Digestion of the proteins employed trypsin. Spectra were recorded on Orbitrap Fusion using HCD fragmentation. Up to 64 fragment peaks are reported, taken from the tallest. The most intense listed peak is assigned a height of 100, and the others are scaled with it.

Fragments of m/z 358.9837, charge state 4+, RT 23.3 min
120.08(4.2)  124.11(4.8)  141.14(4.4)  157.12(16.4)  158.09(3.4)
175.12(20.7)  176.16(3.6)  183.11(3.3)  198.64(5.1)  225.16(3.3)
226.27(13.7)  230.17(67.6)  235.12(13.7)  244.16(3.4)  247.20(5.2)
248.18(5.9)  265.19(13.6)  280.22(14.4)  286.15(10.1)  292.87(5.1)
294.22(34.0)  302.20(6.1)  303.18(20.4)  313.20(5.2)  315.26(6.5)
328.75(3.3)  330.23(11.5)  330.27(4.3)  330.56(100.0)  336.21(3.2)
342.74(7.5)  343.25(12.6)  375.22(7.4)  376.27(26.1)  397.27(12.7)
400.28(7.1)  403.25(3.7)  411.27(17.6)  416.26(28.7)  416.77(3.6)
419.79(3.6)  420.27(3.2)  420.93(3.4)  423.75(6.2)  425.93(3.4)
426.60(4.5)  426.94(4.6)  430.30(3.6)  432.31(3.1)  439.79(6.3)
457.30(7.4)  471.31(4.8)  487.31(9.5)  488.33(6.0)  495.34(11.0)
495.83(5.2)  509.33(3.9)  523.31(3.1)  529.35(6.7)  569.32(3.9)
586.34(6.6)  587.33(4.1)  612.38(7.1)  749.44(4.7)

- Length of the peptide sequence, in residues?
  8 residues long.

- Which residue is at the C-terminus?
  Arginine (R)

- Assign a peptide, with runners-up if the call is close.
  [+229.1629]-K[+229.1629]PHT[-18.0106]LLQR, 0.90

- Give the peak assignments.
  intact tag 230.17; b1^2+ 294.22; y3 416.26; y1 175.12; y2 303.18; b3^2+ 411.27; y2-NH3 286.15; b2^2+ 342.74; y6^2+ 375.22; y5 612.38; y4 529.35; y7^2+ 423.75; b4^3+ 302.20; y6 749.44; b5^2+ 509.33; y1-NH3 158.09; b7^3+ 420.27

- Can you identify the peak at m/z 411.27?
  m/z 411.27 is due to b3^2+, that is, the first 3 residues (KPH), charge 2+.

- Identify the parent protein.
  GMP synthase [glutamine-hydrolyzing] (GMPS, P49915), residues 478 to 485.

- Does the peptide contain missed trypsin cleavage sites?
  No missed sites.